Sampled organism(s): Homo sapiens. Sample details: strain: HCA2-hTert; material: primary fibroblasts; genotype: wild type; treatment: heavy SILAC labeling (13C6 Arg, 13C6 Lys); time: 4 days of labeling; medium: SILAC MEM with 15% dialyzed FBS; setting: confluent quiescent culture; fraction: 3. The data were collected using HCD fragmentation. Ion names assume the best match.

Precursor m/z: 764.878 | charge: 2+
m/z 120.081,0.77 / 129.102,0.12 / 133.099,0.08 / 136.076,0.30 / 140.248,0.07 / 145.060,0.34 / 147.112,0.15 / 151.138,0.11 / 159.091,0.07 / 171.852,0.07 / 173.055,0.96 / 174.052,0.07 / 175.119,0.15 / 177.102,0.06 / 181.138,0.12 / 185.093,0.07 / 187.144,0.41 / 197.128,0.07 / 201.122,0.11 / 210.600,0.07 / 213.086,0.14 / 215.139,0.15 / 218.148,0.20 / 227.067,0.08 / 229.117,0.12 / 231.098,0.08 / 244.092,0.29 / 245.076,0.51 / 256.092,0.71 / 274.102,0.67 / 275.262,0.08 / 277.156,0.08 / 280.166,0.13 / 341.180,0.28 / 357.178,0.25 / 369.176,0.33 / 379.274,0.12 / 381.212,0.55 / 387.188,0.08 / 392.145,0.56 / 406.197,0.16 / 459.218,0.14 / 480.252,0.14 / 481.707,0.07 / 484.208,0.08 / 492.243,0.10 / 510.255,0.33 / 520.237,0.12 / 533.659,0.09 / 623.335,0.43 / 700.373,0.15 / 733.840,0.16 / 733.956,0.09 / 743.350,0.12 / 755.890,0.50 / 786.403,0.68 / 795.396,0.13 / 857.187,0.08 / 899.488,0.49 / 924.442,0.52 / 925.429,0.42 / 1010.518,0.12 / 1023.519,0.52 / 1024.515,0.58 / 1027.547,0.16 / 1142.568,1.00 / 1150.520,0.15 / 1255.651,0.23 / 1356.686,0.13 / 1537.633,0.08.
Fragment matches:
129.10	y1-H2O
136.08	immonium Y
145.06	a1
147.11	y1
173.06	b1
187.14	int. TI-CO
197.13	int. TI-H2O
201.12	y2-NH3
215.14	int. TI
218.15	y2
229.12	int. ID
244.09	int. DQ
256.09	b2-H2O
274.10	b2
277.16	int. LY
357.18	int. IDQ
369.18	b3-H2O
381.21	y3
387.19	b3
406.20	int. YLE
484.21	b4-H2O
492.24	y4-H2O
510.26	y4
520.24	int. DQLY
623.34	y5
743.35	b6
786.40	y6
899.49	y7
1010.52	y8-NH3
1027.55	y8
1142.57	y9
1255.65	y10
1356.69	y11
Rank 1: (carb)-ETIDQLYLEYAK (confidence 0.99)
Mods: carbamylation on the N-terminus | Calculated monoisotopic mass: 1527.7457 Da | Explained intensity: 57% | Bonds covered: 11 of 11 | Taxon: Homo sapiens | Precursor neutral mass: 1527.741 Da | Residues whose order the peaks leave open: none
Probably mixed in: EDFIVESLDASFR, 2+, precursor 764.37. Ions: y1 175.12, b2 245.08, b3 392.15, y4 480.25, y7 795.40, y8 924.44